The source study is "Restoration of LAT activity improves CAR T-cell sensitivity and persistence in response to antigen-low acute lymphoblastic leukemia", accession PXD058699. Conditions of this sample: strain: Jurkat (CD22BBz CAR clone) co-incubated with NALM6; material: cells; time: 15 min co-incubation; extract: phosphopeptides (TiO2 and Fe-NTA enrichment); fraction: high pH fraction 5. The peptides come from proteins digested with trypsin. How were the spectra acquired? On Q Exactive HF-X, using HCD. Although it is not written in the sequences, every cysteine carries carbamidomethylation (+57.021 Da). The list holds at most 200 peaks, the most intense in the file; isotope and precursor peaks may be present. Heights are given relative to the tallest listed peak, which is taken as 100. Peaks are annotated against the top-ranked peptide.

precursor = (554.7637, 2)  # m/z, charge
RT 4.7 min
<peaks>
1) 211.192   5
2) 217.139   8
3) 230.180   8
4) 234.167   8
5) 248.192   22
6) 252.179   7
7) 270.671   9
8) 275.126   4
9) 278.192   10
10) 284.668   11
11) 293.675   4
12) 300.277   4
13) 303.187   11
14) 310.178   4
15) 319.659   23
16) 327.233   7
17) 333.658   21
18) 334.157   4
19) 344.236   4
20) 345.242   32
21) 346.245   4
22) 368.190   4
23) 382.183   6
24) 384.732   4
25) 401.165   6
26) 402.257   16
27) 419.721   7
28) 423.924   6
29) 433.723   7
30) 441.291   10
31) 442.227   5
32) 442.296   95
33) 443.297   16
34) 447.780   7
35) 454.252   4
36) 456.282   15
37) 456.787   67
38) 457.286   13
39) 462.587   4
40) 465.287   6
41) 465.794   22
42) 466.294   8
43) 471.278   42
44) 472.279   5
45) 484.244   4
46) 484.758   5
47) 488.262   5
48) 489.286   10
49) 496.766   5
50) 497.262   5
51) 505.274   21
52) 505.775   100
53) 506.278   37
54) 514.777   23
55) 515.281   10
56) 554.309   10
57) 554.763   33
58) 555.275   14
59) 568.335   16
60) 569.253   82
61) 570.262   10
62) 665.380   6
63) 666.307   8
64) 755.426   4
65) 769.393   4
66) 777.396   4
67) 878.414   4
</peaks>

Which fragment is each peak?
y2 +PK(+4.03) at 248.192; y3 +P at 345.242; y4 +P at 442.296; b2 +AR(+6.02) at 234.167; b3 +S(+79.97) at 401.165; y2-H2O at 230.180; y3-H2O at 327.233; y7-H3PO4 at 777.396; b2-NH3 at 217.139; b3-H3PO4 at 303.187; b4-H3PO4 at 402.257; b5-H3PO4 at 569.253; b6-H3PO4 at 666.307; b6-H3PO4^2 at 333.658; b7-H3PO4^2 at 382.183; prec-H3PO4^2 at 505.775; prec^2 at 554.763; b6-H3PO4^2 13C at 334.157; y3 13C at 346.245; y4 13C at 443.297; prec-H3PO4^2 13C at 506.278; b5-H3PO4 13C at 570.262

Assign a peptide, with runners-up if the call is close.
AR(+6.02)S(+79.97)VS(+79.97)PPPK(+4.03)
Estimated confidence: very strong

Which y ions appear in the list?
y2, y3 and y4.